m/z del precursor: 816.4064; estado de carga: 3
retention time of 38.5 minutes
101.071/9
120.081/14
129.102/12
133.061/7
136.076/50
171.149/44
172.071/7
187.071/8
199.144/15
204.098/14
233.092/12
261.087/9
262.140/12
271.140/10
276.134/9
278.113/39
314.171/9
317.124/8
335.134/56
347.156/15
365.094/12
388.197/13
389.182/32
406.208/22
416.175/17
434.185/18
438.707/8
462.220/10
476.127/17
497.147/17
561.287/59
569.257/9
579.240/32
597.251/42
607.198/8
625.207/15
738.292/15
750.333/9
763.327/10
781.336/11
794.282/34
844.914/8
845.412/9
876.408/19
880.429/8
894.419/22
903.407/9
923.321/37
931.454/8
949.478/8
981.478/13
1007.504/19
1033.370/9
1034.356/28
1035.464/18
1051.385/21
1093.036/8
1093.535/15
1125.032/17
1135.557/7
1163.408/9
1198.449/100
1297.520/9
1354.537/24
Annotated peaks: y1-H2O (129.10), a2 (171.15), b2 (199.14), b3 (314.17), y5 (561.29), y15++ (844.91), y15++ 13C (845.41), y16++ (880.43), y18-CH4SO++ (949.48), y18++ (981.48), y21-CH4SO++ (1093.04), y21-CH4SO++ 13C (1093.54), y21++ (1125.03)
Likeliest peptide: VVDTATTAGM(ox)RPVDIDLDPSTEK (confidence 90%)
Molecular formula: C102H171N27O40S
Calculated mass: 2446.1897 Da
Explained intensity: 19%
Precursor neutral mass: 2446.197 Da
Residues the ladder does not order: T4-A5, G9-D18, P19-K23

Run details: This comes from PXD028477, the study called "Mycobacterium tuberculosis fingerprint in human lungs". Species in the dataset: Homo sapiens and Mycobacterium tuberculosis H37Rv. Sample conditions: material: exhaled breath condensate; extract: total protein, trypsin digest. Protein digestion was performed with trypsin. Instrument for these spectra: Q Exactive HF-X.